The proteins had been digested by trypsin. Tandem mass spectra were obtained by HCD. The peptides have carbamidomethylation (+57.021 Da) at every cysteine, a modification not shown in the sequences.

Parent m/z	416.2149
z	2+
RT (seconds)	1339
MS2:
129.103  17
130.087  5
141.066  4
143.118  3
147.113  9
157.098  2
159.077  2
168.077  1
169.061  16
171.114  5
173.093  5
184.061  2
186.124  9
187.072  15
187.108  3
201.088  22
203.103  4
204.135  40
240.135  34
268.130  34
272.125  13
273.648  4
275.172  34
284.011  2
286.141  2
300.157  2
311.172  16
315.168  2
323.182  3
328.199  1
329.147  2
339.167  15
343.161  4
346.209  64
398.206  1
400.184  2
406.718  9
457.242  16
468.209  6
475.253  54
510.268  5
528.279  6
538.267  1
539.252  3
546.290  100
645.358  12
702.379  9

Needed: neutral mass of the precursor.
With 1.00728 as the proton mass, (m/z − 1.00728) × 2 = 830.415 Da.

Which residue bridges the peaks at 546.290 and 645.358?
It works out to 99.068, which fits valine (V) (residue mass 99.068).

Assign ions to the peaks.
[(147.113, "y1"), (204.135, "y2"), (275.172, "y3"), (346.209, "y4"), (475.253, "y5"), (546.290, "y6"), (273.648, "y6++"), (645.358, "y7"), (323.182, "y7++"), (702.379, "y8"), (187.072, "b2"), (286.141, "b3"), (129.103, "y1-H2O"), (130.087, "y1-NH3"), (186.124, "y2-H2O"), (187.108, "y2-NH3"), (328.199, "y4-H2O"), (457.242, "y5-H2O"), (528.279, "y6-H2O"), (169.061, "b2-H2O"), (268.130, "b3-H2O"), (339.167, "b4-H2O"), (468.209, "b5-H2O"), (539.252, "b6-H2O"), (159.077, "a2"), (143.118, "VA-CO internal"), (157.098, "GV internal"), (171.114, "VA internal"), (173.093, "AE-CO internal"), (201.088, "AE internal"), (272.125, "AEA internal"), (300.157, "VAE internal"), (329.147, "EAAG internal"), (343.161, "AEAA internal")]

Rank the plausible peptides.
Q(+0.98)GVAEAAGK
Match confidence: high